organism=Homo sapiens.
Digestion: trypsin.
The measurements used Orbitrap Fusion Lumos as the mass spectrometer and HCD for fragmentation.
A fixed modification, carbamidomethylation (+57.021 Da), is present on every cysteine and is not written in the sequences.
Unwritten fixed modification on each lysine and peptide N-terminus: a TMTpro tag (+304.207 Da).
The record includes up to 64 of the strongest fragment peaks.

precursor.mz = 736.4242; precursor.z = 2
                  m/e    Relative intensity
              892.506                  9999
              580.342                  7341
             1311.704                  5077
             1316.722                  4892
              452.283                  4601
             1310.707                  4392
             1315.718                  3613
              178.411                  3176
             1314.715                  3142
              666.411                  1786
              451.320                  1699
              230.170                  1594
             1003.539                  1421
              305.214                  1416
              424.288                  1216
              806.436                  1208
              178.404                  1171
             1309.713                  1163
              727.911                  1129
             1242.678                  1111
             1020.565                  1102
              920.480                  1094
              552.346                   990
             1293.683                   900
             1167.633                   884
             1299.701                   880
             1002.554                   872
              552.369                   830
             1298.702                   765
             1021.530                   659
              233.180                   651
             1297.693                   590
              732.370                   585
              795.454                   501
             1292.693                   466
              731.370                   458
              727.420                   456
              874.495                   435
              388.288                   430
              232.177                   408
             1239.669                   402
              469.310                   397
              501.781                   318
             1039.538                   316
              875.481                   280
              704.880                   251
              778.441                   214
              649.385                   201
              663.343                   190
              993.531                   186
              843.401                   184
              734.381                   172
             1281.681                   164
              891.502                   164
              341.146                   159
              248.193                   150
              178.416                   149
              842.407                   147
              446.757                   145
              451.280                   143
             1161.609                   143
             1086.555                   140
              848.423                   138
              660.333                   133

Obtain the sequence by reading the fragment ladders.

The 2+ precursor at m/z 736.4242 corresponds to a neutral mass of 1470.834 Da.

y ions in order from the C-terminus, measured from water plus a proton (19.018):
y1 451.320: +432.302 = K(+304.21)
y2 552.369: +101.049 = T
y3 666.411: +114.042 = N
y4 795.454: +129.043 = E
y5 892.506: +97.052 = P
y6 1020.565: +128.059 = Q
Step from the final y ion to the whole peptide (MH+): 451.28 = F with the terminal +304.21

The b ions, taken from the N-terminus, build up from a proton (1.007):
b1 452.283: +451.276 = F with the terminal +304.21
b2 580.342: +128.059 = Q
b4 806.436: +226.094 = a gap that may be E + P (this step gives no order)
b5 920.480: +114.044 = N
b6 1021.530: +101.050 = T
Between the last b ion and the whole peptide (MH+ - H2O): 432.30 = K(+304.21)

FQPENTK, calculated mass 1470.833 Da, is the peptide that was matched.

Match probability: 0.99
Annotated peaks: 892.506 = y5, 580.342 = b2, 452.283 = b1, 666.411 = y3, 451.320 = y1, 1003.539 = y6-NH3, 305.214 = intact tag, 424.288 = a1, 806.436 = b4, 727.911 = p-NH3++, 1020.565 = y6, 920.480 = b5, 552.346 = a2, 1002.554 = y6-H2O, 552.369 = y2, 1021.530 = b6, 795.454 = y4, 727.420 = p-H2O++, 874.495 = y5-H2O, 501.781 = y6-H2O++, 875.481 = y5-NH3, 778.441 = a4, 649.385 = y3-NH3, 993.531 = a6, 341.146 = int PEN, 446.757 = y5++